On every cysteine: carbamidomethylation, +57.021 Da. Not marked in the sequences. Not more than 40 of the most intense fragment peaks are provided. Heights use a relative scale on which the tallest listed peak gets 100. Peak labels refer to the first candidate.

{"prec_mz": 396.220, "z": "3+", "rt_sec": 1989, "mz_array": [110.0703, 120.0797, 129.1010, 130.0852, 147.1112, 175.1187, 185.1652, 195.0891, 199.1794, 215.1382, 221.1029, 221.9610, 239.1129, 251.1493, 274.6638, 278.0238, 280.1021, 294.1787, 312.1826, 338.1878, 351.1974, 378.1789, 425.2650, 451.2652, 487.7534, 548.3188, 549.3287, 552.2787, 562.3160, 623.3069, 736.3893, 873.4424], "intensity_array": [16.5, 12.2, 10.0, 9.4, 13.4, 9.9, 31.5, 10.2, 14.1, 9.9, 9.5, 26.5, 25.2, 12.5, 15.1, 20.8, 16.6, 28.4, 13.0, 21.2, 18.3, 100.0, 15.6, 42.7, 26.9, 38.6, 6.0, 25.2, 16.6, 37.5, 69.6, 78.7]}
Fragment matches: 147.1112: y1; 294.1787: y2; 623.3069: y5; 736.3893: y6; 873.4424: y7; 487.7534: y8^2; 451.2652: b4; 129.1010: y1-18; 130.0852: y1-17; 185.1652: a2; 221.1029: internal TH-18; 239.1129: internal TH; 251.1493: internal HL; 110.0703: H immonium; 120.0797: F immonium
Rank 1: LVTHLAEEFK 0.99
Matched intensity: 53%
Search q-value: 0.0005
Measured neutral mass: 1185.638 Da
Order not shown by the fragments: L1-V2, A6-E8

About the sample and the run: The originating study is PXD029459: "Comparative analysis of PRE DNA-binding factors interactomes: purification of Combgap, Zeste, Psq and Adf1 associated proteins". organism=Drosophila melanogaster. Sample conditions: strain: S2 cells; material: nuclear extract; extract: immunoprecipitation eluate. Digested with trypsin. Spectrometer: Orbitrap Fusion Lumos.